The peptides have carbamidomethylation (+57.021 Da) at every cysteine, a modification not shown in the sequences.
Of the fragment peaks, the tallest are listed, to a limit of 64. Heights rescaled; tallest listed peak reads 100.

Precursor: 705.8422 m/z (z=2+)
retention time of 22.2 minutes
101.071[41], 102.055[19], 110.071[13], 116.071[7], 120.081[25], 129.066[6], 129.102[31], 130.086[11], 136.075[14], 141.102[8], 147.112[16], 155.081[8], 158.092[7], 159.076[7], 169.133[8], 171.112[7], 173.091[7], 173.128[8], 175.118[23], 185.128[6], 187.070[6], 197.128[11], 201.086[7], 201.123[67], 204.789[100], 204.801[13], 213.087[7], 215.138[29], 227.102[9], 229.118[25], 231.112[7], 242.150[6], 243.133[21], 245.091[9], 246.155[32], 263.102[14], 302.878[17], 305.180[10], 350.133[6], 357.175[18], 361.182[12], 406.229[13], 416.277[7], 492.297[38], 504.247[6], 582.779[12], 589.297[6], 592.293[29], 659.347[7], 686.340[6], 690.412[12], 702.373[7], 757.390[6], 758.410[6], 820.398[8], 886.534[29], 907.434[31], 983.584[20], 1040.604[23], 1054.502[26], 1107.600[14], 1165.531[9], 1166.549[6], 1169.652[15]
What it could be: {"DLQFSDIGETSAK": "99%"}
PTMs: none
Elemental formula: C60H95N15O24
Intensity explained: 39%
Backbone bonds with an ion: 8 of 12
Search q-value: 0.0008
Measured neutral mass: 1409.670 Da
Order not shown by the fragments: D1-L2, D6-I7, G8-E9, S11-A12
Annotation: {"147.112": "y1", "305.180": "y3", "406.229": "y4", "592.293": "y6", "820.398": "y8", "907.434": "y9", "1054.502": "y10", "229.118": "b2", "357.175": "b3", "504.247": "b4", "129.102": "y1-18", "130.086": "y1-17", "1165.531": "y11-17", "582.779": "y11-18^2", "201.123": "a2", "350.133": "FSD internal", "101.071": "immonium Q", "102.055": "immonium E", "120.081": "immonium F"}

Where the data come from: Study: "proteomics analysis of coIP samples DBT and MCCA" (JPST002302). The biological material was derived from Mus musculus. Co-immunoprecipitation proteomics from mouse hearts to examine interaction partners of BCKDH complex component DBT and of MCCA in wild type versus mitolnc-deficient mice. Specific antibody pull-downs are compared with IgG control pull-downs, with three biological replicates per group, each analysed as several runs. Conditions of this sample: genotype: wild type; treatment: anti-MCCA antibody pull-down. Cleavage enzyme: trypsin. Fragmentation by HCD; spectra measured on Q Exactive.